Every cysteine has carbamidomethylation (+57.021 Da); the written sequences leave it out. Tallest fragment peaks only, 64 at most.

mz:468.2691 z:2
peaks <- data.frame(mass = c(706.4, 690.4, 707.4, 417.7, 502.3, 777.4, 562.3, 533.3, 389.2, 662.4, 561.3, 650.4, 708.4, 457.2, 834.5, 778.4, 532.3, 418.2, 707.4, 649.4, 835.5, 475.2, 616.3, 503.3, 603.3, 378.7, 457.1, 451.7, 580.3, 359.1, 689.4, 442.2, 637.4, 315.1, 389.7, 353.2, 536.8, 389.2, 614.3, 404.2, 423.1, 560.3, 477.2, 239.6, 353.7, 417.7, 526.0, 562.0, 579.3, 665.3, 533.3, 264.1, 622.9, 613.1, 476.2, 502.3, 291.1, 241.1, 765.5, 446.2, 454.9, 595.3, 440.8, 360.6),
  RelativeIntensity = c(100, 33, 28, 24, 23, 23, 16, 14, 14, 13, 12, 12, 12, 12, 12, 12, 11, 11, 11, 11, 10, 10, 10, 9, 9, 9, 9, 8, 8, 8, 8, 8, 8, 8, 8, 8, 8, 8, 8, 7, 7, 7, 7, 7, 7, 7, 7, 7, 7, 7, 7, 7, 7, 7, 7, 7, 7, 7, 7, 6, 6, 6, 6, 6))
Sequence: TGAGFKAGVK
Reliability: near certain
Modifications: none
Elemental formula: C42H70N12O12
Calculated mass: 934.5236 Da
Error: +0.0 ppm
Explained intensity: 45%
Bond coverage: 7 of 9
Protein: Ribulose bisphosphate carboxylase large chain (rbcL, P00878)
Residues: 9-18
Neutral mass: 934.524 Da
Order taken from the database: A7-G8, V9-K10
Peak assignments:
353.7	y7^2+
389.2	y8^2+
417.7	y9^2+
502.3	y5
562.3	b6
616.3	b7-17
649.4	y6
662.4	a8
689.4	y7-17
690.4	b8
706.4	y7
707.4	y7 13C
777.4	y8
778.4	y8 13C
834.5	y9

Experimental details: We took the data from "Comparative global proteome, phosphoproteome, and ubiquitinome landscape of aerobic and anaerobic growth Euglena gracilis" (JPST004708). The specimen is from Euglena gracilis. Conditions of this sample: strain: NIES-48; material: cells; treatment: anaerobic (sealed, dark, no shaking, 2 days); medium: nitrogen-free modified Cramer-Myers medium pH 3.5; extract: K-epsilon-GG ubiquitin remnant peptide enrichment; method: timsTOF HT, 60 min gradient, DDA. Digestion: trypsin. MS2 resolution: low (0.5 m/z tolerance).